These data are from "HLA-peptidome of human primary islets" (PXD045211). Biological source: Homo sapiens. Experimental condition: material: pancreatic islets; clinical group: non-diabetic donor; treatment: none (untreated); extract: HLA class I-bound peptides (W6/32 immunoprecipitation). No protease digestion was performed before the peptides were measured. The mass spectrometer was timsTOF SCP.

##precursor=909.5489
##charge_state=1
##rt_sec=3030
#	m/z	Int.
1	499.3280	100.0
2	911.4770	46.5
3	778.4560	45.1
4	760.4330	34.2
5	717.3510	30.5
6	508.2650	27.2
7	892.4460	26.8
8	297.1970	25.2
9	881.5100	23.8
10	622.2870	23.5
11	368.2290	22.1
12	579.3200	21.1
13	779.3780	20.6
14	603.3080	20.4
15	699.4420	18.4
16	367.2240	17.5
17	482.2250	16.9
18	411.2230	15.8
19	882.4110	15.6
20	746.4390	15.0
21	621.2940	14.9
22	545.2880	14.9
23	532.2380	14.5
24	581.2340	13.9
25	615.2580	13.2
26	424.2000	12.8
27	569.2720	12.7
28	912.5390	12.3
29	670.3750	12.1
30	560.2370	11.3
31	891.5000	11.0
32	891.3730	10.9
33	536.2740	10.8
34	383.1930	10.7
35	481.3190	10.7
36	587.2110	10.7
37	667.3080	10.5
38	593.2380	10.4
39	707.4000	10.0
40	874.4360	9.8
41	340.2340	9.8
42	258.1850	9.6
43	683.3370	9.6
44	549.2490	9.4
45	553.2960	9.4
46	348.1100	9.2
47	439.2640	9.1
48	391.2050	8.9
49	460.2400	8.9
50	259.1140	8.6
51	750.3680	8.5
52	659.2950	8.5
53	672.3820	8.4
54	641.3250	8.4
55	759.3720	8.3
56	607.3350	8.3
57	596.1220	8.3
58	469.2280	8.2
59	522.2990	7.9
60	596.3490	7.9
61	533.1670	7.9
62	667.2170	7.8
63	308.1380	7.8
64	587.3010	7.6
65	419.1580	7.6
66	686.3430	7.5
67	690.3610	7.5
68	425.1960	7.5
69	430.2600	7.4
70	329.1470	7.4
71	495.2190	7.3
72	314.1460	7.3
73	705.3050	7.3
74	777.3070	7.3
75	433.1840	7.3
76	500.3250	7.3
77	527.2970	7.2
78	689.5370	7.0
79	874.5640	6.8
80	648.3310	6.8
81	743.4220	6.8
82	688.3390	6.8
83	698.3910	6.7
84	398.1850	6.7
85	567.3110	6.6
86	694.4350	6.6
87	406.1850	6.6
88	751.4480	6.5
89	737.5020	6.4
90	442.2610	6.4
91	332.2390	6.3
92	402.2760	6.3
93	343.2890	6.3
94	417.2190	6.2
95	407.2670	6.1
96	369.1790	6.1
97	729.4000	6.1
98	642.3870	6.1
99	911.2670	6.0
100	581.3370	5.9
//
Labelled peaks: y4 = 402.2760; y5 = 499.3280; y7 = 699.4420; b4 = 411.2230; b5 = 508.2650; b6 = 579.3200; b7 = 707.4000; b8 = 778.4560; b7-NH3 = 690.3610; b8-H2O = 760.4330; precursor-H2O = 891.5000; int. PAK = 297.1970; int. PAKA = 368.2290; y5 isotope = 500.3250
Possible identities:
1. [-17.0265]-QVSLPAKAL (prob. 99%)
Mods: cyclisation to pyroglutamate on the N-terminus | Calculated mass: 908.5331 Da | Cleavages seen: 6 of 8 | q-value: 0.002 | Observed mass: 908.542 Da